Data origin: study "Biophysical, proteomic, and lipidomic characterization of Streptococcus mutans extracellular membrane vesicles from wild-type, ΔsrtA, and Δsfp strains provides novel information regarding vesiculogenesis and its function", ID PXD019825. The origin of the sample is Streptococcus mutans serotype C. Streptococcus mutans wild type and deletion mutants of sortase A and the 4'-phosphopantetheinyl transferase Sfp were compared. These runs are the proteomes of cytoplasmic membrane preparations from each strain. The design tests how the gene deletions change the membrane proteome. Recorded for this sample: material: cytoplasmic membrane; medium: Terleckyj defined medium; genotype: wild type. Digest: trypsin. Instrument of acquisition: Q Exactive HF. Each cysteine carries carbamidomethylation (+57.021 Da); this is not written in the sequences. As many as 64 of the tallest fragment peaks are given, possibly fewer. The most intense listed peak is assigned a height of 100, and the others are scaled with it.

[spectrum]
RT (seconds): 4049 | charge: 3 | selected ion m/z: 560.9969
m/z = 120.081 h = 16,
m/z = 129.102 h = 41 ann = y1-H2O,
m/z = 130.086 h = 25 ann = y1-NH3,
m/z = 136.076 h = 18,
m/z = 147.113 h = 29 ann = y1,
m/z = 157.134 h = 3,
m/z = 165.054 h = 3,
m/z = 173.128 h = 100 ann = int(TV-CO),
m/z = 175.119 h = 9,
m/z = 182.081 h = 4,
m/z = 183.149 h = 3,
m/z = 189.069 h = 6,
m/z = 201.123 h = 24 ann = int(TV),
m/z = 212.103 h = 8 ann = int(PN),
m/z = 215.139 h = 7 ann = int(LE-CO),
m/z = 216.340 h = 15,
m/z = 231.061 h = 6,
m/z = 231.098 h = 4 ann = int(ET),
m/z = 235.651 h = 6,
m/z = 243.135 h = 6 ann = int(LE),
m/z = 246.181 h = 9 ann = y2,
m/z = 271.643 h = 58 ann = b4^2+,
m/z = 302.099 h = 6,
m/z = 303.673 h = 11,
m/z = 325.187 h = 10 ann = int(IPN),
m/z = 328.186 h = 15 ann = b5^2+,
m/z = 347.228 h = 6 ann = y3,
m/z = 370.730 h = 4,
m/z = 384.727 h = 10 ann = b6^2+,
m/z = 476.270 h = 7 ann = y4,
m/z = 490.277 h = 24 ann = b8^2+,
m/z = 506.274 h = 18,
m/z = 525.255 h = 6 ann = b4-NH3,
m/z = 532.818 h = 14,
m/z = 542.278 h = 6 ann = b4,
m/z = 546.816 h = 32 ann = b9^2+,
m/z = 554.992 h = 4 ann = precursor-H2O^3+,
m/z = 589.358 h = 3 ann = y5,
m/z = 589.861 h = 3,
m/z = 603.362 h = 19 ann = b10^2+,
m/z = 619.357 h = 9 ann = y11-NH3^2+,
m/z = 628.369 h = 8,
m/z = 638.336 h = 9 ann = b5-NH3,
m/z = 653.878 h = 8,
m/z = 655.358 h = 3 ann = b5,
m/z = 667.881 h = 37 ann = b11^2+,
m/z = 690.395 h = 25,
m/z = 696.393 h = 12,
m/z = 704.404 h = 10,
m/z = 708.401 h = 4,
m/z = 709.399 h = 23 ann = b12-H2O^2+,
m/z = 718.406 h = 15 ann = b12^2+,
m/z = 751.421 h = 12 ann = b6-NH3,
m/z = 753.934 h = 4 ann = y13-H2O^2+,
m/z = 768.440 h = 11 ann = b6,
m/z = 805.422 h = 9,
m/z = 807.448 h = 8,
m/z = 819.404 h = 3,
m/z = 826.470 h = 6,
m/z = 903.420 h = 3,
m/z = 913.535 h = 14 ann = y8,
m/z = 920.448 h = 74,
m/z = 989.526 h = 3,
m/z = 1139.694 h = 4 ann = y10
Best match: RRNDLIPNLLETVK
Chance of being right: 99%
Could also be: none found
Chemical formula: C73H129N23O22
Theoretical neutral mass: 1679.9683 Da
Error: +0.4 ppm
Bonds covered: 9 of 13
From protein: LemA family protein (lemA, Q93D94)
Location: 44-57
Taxon: Streptococcus mutans
Order taken from the database: R1-D4, P7-N8